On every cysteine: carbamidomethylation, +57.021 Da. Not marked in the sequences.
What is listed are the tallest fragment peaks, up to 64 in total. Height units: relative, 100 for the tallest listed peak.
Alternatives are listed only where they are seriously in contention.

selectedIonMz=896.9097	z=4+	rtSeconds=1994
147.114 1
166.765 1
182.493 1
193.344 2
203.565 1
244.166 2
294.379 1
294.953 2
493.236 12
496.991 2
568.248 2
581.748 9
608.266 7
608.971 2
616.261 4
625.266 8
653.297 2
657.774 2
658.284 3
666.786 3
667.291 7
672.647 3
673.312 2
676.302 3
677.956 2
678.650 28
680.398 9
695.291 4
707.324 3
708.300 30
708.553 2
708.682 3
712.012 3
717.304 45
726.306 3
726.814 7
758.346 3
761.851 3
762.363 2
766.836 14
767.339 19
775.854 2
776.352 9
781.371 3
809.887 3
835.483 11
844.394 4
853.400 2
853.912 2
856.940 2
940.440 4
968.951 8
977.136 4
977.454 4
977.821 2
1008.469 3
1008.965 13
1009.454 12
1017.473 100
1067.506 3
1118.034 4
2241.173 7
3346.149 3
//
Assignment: LSGSGTHSHGNQSTTVPGSSSGPLQNHQHVDSSSGR 90%
PTMs: none | Molecular formula: C143H226N52O57 | Monoisotopic mass: 3583.6384 Da | Precursor error: -8.0 ppm | Bond coverage: 12 of 35 | Organism: Homo sapiens | Order not shown by the fragments: L1-T14, P23-Q28, S32-R36
Interpreted peaks:
mz,ion
493.236,y5
608.266,y6
667.291,b14-H2O++
676.302,b14++
678.650,y20+++
707.324,y7
726.814,b15++
776.352,b16++
781.371,y14++
809.887,y15++
844.394,y8
853.400,b18++
940.440,b20++
968.951,y19++
1008.469,y20-H2O++
1008.965,y20-NH3++
1017.473,y20++

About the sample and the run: Organism: Homo sapiens. The peptides come from proteins digested with trypsin. Which fragmentation method? HCD.